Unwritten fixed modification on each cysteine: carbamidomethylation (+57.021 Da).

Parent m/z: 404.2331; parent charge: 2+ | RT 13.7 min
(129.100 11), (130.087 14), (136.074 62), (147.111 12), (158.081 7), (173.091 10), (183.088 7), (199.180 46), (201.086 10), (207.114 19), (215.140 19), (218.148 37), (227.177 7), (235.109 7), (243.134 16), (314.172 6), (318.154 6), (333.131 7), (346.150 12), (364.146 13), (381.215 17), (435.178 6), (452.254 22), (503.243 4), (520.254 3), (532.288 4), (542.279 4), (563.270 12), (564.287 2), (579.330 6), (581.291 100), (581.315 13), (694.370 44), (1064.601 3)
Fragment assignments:
  129.100 y1-H2O
  130.087 y1-NH3
  136.074 imm(Y)
  147.111 y1
  173.091 internal EA-CO
  199.180 a2
  201.086 internal EA
  215.140 internal IE-CO
  218.148 y2
  227.177 b2
  235.109 internal AY
  243.134 internal IE
  314.172 internal IEA
  381.215 y3
  452.254 y4
  581.291 y5
  694.370 y6
Candidate sequences:
1) IIEAYAK, 0.99
PTMs: none
Calculated mass: 806.4538 Da
Precursor error: -2.7 ppm
Intensity explained: 77%
Cleavages seen: 6 of 6
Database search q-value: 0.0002
Observed mass: 806.452 Da

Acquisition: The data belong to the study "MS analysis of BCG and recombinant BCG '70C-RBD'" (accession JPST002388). Experimental condition: organism: Mycobacterium bovis BCG; medium: Sauton medium; extract: SDS-PAGE gel band, in-gel trypsin digest. Protease for the digest: trypsin. Acquisition was done on TripleTOF 5600.